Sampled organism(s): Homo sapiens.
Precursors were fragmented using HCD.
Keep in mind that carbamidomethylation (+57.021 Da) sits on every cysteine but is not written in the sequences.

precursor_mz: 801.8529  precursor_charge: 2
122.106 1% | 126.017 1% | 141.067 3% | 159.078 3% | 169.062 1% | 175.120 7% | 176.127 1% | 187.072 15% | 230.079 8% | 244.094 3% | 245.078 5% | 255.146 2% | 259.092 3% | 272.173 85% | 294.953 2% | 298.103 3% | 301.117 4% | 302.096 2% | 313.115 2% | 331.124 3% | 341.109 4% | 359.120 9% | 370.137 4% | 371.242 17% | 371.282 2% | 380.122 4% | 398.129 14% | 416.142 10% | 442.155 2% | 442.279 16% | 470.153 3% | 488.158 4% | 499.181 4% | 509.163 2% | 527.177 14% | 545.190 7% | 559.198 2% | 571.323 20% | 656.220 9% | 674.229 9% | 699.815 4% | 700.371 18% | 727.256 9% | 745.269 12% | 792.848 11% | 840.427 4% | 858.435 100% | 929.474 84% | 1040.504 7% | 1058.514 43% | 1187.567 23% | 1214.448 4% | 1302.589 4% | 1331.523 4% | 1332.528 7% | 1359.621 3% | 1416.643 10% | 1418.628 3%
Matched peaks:
| m/z | ion |
|---|---|
| 159.078 | a2 |
| 169.062 | b2-H2O |
| 175.120 | y1 |
| 187.072 | b2 |
| 230.079 | int GGD |
| 244.094 | b3 |
| 245.078 | int DE |
| 255.146 | y2-NH3 |
| 259.092 | int EE |
| 272.173 | y2 |
| 301.117 | b4 |
| 359.120 | int EGGD |
| 371.242 | y3 |
| 398.129 | b5-H2O |
| 416.142 | b5 |
| 442.279 | y4 |
| 527.177 | b6-H2O |
| 545.190 | b6 |
| 571.323 | y5 |
| 656.220 | b7-H2O |
| 674.229 | b7 |
| 699.815 | y14-H2O^2 |
| 700.371 | y6 |
| 727.256 | b8-H2O |
| 745.269 | b8 |
| 792.848 | parent-H2O^2 |
| 840.427 | y8-H2O |
| 858.435 | y8 |
| 929.474 | y9 |
| 1040.504 | y10-H2O |
| 1058.514 | y10 |
| 1187.567 | y11 |
| 1214.448 | b13-H2O |
| 1302.589 | y12 |
| 1331.523 | b14 |
| 1359.621 | y13 |
| 1416.643 | y14 |
Best match: GEGGDEEAGTEEAVPR (99%)
Mods: none
Formula: C63H99N19O30
Explained intensity: 91%
Bonds covered: 13 of 15
Taxon: Homo sapiens
Precursor neutral mass: 1601.691 Da
Order not fixed by the main ion series: G1-E2, G9-T10